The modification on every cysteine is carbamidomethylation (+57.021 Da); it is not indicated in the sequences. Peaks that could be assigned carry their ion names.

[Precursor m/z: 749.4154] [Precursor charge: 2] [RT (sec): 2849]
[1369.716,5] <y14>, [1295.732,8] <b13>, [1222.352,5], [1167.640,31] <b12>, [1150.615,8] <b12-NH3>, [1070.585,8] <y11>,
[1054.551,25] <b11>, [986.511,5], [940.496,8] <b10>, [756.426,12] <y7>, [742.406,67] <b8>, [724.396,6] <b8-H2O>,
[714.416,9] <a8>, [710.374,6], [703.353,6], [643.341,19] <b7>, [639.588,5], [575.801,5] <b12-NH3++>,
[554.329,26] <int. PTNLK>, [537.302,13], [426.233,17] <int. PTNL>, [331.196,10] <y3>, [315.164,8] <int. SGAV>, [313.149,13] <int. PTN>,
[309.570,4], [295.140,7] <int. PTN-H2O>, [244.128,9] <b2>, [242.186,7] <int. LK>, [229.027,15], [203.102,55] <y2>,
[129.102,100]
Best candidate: KDLASGAVPTNLKPS
Assignment confidence: near certain
Molecular formula: C65H112N18O22; Calculated monoisotopic mass: 1496.8199 Da; Bonds covered: 9 of 14; Observed mass: 1496.816 Da

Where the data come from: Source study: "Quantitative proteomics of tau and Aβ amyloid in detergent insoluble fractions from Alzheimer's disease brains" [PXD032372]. Organism: Homo sapiens. Proteolysis was carried out with Lys-N. Recorded with HCD fragmentation (instrument: Orbitrap Eclipse).